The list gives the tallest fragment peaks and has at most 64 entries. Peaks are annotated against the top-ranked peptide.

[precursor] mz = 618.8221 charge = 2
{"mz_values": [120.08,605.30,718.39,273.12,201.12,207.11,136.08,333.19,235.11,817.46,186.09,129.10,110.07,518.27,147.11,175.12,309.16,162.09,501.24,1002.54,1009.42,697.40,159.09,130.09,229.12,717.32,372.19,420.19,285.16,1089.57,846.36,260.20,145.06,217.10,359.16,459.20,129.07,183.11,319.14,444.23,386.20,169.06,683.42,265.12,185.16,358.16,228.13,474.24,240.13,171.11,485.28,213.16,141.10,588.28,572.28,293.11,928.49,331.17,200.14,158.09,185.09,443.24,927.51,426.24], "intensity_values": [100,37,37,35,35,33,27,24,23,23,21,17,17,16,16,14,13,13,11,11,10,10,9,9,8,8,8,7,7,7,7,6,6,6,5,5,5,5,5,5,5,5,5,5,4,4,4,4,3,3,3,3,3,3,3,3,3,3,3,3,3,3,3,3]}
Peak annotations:
- 147.11: y(1) +K
- 333.19: y(2) +W
- 518.27: y(4) +GQ
- 605.30: y(5) +S
- 718.39: y(6) +I
- 817.46: y(7) +V
- 1002.54: y(9) +GQ
- 1089.57: y(10) +S
- 235.11: b(2) +FS
- 420.19: b(4) +GQ
- 129.10: y(1)-H2O
- 130.09: y(1)-NH3
- 443.24: y(3)-H2O
- 444.23: y(3)-NH3
- 588.28: y(5)-NH3
- 927.51: y(8)-H2O
- 928.49: y(8)-NH3
- 217.10: b(2)-H2O
- 501.24: b(5)-H2O
- 207.11: a(2)
- 145.06: int. SG
- 158.09: int. GQ-CO
- 183.11: int. IS-H2O
- 185.16: int. VI-CO
- 186.09: int. GQ
- 200.14: int. QV-CO
- 201.12: int. IS
- 213.16: int. VI
- 228.13: int. QV
- 273.12: int. SGQ
- 285.16: int. GQV
- 372.19: int. SGQV
- 386.20: int. ISGQ
- 459.20: int. SGQW
- 120.08: imm. F
- 159.09: imm. W
Top hit: FSGQVISGQWK (secure)
PTMs: none; Calculated mass: 1235.6299 Da; Intensity explained: 73%; Bonds covered: 8 of 10; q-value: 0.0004; Observed mass: 1235.630 Da; Specificity: one end was not made by the enzyme

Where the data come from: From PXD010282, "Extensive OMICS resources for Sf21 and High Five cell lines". The study covers Spodoptera frugiperda and Trichoplusia ni. Recorded for this sample: strain: Sf21; material: cells; extract: tryptic peptides, high pH reversed-phase prefractionated; method: MaxQuant Andromeda peak list, HCD FTMS. Peptides were generated by digestion with trypsin. Processing: isotope clusters collapsed and converted to charge 1; other peaks left as measured.